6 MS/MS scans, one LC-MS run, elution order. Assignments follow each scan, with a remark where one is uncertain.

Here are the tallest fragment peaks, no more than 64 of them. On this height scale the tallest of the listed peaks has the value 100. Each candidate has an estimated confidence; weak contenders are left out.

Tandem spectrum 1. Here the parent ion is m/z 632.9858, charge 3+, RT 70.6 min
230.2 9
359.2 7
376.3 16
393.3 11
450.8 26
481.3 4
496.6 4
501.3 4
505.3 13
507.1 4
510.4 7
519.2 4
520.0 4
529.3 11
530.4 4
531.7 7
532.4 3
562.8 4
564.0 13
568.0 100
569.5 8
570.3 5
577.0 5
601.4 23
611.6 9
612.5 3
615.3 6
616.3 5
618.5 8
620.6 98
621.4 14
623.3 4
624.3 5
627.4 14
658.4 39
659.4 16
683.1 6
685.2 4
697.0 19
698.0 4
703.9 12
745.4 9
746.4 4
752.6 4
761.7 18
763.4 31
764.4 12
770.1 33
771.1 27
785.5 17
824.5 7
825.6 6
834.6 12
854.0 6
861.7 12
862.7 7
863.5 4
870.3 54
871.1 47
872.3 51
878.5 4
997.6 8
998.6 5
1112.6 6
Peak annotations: y1 (376.3), y2 (505.3), y4 (785.5), y4++ (393.3), y5++ (450.8), y7++ (564.0), y8++ (620.6), y11++ (770.1), b1 (359.2), b3 (529.3), b4 (658.4), b7 (997.6), b8 (1112.6), b10++ (697.0), b11++ (761.7), a3 (501.3), precursor-H2O+++ (627.4), b3 isotope (530.4), b4 isotope (659.4), b7 isotope (998.6)
First choice: [TMT6plex]-EGLELPEDEEEK[TMT6plex] plus a sodium ion in place of a proton (+21.982 Da), site not determined
Probability: 90%
Alternative assignments: none in contention

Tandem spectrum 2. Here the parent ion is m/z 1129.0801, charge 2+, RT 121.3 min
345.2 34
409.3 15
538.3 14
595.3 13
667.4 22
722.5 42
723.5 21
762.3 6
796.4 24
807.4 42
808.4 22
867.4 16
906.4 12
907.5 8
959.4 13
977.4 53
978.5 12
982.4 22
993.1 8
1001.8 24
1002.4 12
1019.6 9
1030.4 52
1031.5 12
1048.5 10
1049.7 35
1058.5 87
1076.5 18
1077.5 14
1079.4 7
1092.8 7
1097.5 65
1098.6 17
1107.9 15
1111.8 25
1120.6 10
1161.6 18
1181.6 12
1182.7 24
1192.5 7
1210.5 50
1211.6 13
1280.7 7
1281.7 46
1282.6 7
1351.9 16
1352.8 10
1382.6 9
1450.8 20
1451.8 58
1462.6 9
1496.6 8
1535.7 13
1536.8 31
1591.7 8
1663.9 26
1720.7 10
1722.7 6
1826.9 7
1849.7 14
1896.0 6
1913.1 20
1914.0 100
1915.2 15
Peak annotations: y6 (722.5), y11 (1181.6), y12 (1280.7), y14 (1450.8), y18 (1913.1), b1 (345.2), b3 (595.3), b5 (807.4), b6 (906.4), b7 (977.4), b8 (1076.5), b13 (1535.7), y9-H2O (1019.6), y13-H2O++ (667.4), y18-NH3 (1896.0), b7-H2O (959.4), b8-H2O (1058.5), a8 (1048.5), a10 (1192.5), y6 isotope (723.5), b5 isotope (808.4), b7 isotope (978.5), b8 isotope (1077.5)
First choice: [TMT6plex]-N[Deamidated]SYPDVAVGSLSDSVTIFR
Probability: 85%
Alternative assignments: none in contention

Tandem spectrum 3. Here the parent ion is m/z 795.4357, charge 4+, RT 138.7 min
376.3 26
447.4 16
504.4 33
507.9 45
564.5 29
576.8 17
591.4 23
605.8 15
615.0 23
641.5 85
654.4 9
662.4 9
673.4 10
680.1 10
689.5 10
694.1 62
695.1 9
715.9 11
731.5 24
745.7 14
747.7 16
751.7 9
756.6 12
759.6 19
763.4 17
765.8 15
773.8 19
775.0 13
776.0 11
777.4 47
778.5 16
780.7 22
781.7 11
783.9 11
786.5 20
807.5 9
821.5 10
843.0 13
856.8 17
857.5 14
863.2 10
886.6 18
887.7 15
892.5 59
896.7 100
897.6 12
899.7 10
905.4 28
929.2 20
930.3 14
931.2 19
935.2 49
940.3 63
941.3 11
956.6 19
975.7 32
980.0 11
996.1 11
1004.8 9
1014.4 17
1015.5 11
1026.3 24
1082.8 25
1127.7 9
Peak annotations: y1 (376.3), y2 (447.4), y3 (504.4), y4 (591.4), y5 (662.4), y15++ (896.7), y16++ (940.3), y17++ (975.7), y18++ (1026.3), y19++ (1082.8), b5 (673.4), b9++ (507.9), b10 (1127.7), b13++ (694.1), y7 or b18++ (956.6)
First choice: [TMT6plex]-SVASVGGNIITASPISDLNPVFM[Oxidation]ASGAK[TMT6plex] via the M+1 peak
Probability: 90%
Alternative assignments: [TMT6plex]-SVASVGGNIITASPISDLNP[Oxidation]VFMASGAK[TMT6plex] via the M+1 peak - 5%
The site of the modification is ambiguous.

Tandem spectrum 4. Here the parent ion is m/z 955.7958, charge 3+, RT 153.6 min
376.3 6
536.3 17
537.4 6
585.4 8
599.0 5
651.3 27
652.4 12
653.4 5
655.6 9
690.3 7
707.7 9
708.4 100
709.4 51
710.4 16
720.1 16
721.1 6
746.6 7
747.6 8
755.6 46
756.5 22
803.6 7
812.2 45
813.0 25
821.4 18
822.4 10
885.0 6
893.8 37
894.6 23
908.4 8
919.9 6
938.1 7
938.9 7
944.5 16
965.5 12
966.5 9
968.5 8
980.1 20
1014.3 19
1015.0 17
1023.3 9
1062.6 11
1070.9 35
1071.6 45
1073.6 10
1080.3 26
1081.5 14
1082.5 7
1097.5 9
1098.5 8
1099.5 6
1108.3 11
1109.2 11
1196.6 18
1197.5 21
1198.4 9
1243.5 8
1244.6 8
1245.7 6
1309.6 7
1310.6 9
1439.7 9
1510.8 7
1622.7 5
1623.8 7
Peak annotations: y1 (376.3), y2 (536.3), y3 (651.3), y4 (708.4), y5 (821.4), y6 (908.4), y7 (965.5), y9 (1243.5), y16++ (1015.0), b3 (585.4), b6 (968.5), b7 (1097.5), b8 (1196.6), b9 (1309.6), b9++ (655.6), b10++ (720.1), b11++ (755.6), b12 (1622.7), b12++ (812.2), b13++ (893.8), b16++ (1023.3), b18++ (1108.3), y4-H2O (690.3), b11-H2O++ (746.6), b17-H2O++ (1070.9), y2 isotope (537.4), y3 isotope (652.4), y4 isotope (709.4), y5 isotope (822.4), y7 isotope (966.5)
First choice: [TMT6plex]-NLQTC[Trioxidation]MEVLEALYDGSLGDC[Carbamidomethyl]K[TMT6plex]
Probability: 85%
Alternative assignments: none in contention

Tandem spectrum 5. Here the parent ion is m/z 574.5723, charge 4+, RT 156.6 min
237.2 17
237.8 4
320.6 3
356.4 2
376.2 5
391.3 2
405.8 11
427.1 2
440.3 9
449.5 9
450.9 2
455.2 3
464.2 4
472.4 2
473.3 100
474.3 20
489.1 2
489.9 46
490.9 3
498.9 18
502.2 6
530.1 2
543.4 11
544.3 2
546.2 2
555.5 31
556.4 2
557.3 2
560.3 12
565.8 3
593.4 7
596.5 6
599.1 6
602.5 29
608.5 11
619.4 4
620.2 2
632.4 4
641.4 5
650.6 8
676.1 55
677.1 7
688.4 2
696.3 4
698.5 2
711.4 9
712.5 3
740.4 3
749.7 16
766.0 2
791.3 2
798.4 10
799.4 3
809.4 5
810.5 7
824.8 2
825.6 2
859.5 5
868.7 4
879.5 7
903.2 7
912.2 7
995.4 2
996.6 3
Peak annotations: y1 (376.2), y2 (473.3), y3 (560.3), y5 (798.4), y9++ (650.6), b2 (472.4), b3 (543.4), b5 (711.4), b6 (810.5), b6++ (405.8), b7++ (449.5), b8 (996.6), b8++ (498.9), b9++ (555.5), b10++ (619.4), b11++ (676.1), b12++ (749.7), b7-H2O (879.5), b8-H2O++ (489.9), y2 isotope (474.3), b3 isotope (544.3), b5 isotope (712.5), y5 isotope (799.4)
First choice: [TMT6plex]-ELAPAVSVLQLFC[Trioxidation]SSPK[TMT6plex]
Probability: 90%
Alternative assignments: none in contention

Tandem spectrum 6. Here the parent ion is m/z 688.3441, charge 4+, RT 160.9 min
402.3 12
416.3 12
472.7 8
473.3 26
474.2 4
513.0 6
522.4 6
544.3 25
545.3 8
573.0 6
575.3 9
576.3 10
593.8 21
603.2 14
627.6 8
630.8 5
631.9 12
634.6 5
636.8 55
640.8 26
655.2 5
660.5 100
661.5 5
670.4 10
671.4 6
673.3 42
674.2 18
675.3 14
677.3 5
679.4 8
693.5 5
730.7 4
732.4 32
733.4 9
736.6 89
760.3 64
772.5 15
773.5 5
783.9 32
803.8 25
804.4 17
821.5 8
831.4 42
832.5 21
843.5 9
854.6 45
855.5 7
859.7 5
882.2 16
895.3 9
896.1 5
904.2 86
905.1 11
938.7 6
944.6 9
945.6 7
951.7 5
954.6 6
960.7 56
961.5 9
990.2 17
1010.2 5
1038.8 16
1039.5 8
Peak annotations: no ion series assigned
First choice: not identified

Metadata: The biological material was derived from Homo sapiens. Recorded for this sample: fraction: 2. The peptides come from proteins digested with trypsin. Setup: Orbitrap Fusion Lumos, CID. Low-resolution MS/MS; allow 0.5 m/z on fragment masses.